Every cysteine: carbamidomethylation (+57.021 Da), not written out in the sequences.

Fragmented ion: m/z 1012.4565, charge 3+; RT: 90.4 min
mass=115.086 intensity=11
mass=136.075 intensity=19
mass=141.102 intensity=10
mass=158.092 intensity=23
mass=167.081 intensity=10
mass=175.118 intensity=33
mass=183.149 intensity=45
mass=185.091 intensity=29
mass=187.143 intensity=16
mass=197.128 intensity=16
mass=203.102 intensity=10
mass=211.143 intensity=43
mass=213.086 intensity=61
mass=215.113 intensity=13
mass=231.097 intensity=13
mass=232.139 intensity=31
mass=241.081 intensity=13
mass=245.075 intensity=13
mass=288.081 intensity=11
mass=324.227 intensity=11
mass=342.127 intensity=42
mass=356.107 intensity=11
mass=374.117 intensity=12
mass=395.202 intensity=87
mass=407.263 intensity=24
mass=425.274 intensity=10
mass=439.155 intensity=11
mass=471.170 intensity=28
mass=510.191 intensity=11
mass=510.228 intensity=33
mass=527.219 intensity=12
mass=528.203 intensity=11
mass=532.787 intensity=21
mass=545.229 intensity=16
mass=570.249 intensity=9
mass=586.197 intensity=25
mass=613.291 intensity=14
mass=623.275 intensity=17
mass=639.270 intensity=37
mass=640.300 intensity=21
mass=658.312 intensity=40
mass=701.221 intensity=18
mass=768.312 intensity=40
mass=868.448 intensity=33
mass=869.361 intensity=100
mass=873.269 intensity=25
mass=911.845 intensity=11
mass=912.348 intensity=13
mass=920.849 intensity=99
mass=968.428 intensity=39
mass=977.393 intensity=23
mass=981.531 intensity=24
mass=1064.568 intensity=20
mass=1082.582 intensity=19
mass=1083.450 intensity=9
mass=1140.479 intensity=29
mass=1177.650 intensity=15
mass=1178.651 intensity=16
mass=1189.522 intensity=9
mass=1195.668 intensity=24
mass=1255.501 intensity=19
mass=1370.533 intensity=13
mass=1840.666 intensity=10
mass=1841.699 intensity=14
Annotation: 175.118 y1 +R, 232.139 y2 +G, 395.202 y3 +Y, 510.228 y4 +D, 639.270 y5 +E, 768.312 y6 +E, 869.361 y7 +T, 968.428 y8 +V, 1083.450 y9 +D, 1140.479 y10 +G, 1255.501 y11 +D, 1370.533 y12 +D, 920.849 y16^2, 977.393 y17^2 +L, 1189.522 y21^2, 658.312 b8, 868.448 b10 +PI, 981.531 b11 +I, 1082.582 b12 +T, 1195.668 b13 +L, 158.092 y1-17, 215.113 y2-17, 911.845 y16-18^2, 570.249 b7-17, 640.300 b8-18, 1064.568 b12-18, 1177.650 b13-18, 183.149 int(PI-28), 185.091 int(PD-28), 203.102 int(TE-28), 211.143 int(PI), 213.086 int(PD), 231.097 int(TE), 245.075 int(DE), 288.081 int(DDG), 324.227 int(PII), 342.127 int(PDE), 356.107 int(DEE-18), 374.117 int(DEE), 425.274 int(PIIT), 471.170 int(PDEE), 586.197 int(PDEED), 701.221 int(PDEEDD), 136.075 immonium Y, 912.348 y16-18^2 iso1, 1178.651 b13-18 iso1
Top hit: IGGSGTNAPIITLPDEEDDGDVTEEDYGR (0.99)
Modified residues: none
Elemental formula: C126H195N33O54
Precursor mass error: -1.7 ppm
Cleavages seen: 17 of 28
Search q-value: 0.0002
Order not shown by the fragments: I1-A8, P9-I10, P14-E17

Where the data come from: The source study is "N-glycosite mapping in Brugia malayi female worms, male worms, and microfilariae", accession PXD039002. Sample source (organism): Brugia malayi. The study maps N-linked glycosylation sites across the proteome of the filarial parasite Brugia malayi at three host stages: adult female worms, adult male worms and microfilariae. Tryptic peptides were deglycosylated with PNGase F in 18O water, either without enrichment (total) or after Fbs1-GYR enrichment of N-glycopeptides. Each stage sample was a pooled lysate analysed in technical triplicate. Conditions of this sample: material: microfilariae; time: microfilariae; treatment: PNGase F deglycosylation in 18O water; extract: total tryptic peptides (no enrichment). Peptides were produced with trypsin as the protease. Recorded with HCD fragmentation (instrument: Q Exactive).